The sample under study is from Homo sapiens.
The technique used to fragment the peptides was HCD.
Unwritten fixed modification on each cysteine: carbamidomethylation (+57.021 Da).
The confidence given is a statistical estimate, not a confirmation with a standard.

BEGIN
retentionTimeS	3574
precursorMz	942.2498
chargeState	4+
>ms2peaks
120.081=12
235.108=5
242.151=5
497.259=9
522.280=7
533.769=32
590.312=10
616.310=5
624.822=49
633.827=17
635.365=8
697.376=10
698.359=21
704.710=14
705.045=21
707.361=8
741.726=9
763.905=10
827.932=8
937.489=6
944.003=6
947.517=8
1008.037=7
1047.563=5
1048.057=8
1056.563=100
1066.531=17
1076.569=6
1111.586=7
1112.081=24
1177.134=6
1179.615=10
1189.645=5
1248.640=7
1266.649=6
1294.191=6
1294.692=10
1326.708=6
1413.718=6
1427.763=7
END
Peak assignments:
497.259 → y4
697.376 → y6
947.517 → y8
1076.569 → y9
1189.645 → y10
1326.708 → y11
1427.763 → y12
944.003 → y16^2
1008.037 → y18^2
1056.563 → y19^2
704.710 → y19^3
1177.134 → y21^2
1294.191 → y23^2
522.280 → b4
635.365 → b5
937.489 → b8
1066.531 → b9
533.769 → b9^2
1179.615 → b10
590.312 → b10^2
1266.649 → b11
633.827 → b11^2
1413.718 → b12
707.361 → b12^2
763.905 → b13^2
827.932 → b14^2
1047.563 → y19-H2O^2
1048.057 → y19-NH3^2
1111.586 → y20-H2O^2
1112.081 → y20-NH3^2
1248.640 → b11-H2O
624.822 → b11-H2O^2
698.359 → b12-H2O^2
235.108 → internal SF
242.151 → internal LQ
120.081 → immonium F
705.045 → y19^3 13C
1294.692 → y23^2 13C
Peptide candidates:
1. RHLDLSTNEISFLQPGAFQALTHLEHLSLAHNR (prob. 0.99)
Modifications: none
Calculated mass: 3764.9499 Da
Precursor error: +5.4 ppm
Matched intensity: 97%
Protein: Transforming growth factor beta activator LRRC32 (LRRC32, Q14392)
Protein positions: 76-108
Neutral mass: 3764.970 Da